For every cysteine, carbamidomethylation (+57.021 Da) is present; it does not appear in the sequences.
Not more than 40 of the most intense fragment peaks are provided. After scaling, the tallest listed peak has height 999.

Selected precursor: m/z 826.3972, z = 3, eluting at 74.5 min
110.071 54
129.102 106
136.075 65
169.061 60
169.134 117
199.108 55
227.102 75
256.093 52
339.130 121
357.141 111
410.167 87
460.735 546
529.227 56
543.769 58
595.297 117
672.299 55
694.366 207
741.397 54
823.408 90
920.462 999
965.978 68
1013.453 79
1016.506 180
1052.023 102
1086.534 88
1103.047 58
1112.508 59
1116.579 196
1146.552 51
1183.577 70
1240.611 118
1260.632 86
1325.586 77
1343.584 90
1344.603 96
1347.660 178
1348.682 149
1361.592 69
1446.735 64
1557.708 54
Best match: EGSTATFEAHVSGSPVPEVSWFR 99%
Cleavages seen: 11 of 22 | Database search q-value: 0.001 | Protein match: Titin (Ttn, A2ASS6) | Observed mass: 2476.170 Da | Cleavage: one end was not made by the enzyme | Order not shown by the fragments: E1-T4, F7-H10, G13-S14, P15-V16, S20-R23
Peak labels:
m/z 920.462: y7
m/z 460.735: y7(2+)
m/z 694.366: y5
m/z 1116.579: y9
m/z 1016.506: y18(2+)
m/z 1347.660: y12
m/z 595.297: y4
m/z 357.141: b4-H2O
m/z 1052.023: y19(2+)
m/z 823.408: y6
m/z 1343.584: b14-H2O
m/z 1260.632: y11
m/z 227.102: int. PE
m/z 1361.592: b14
m/z 965.978: y17(2+)
m/z 1446.735: y13
m/z 169.061: b2-H2O
m/z 1112.508: b11-H2O
m/z 529.227: b6-H2O
m/z 199.108: int. PE-CO
m/z 672.299: b14-H2O(2+)
m/z 110.071: Imm-H
m/z 1557.708: b16
m/z 256.093: b3-H2O

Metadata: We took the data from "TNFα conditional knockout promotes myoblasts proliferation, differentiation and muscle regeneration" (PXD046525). Taxon: Mus musculus. Conditions of this sample: material: primary myoblasts; genotype: floxed control (Tnf flox); time: 2 days differentiation; extract: nuclear protein fraction. The enzyme used for digestion was trypsin. Note that the data were acquired on Orbitrap Exploris 480 with HCD fragmentation.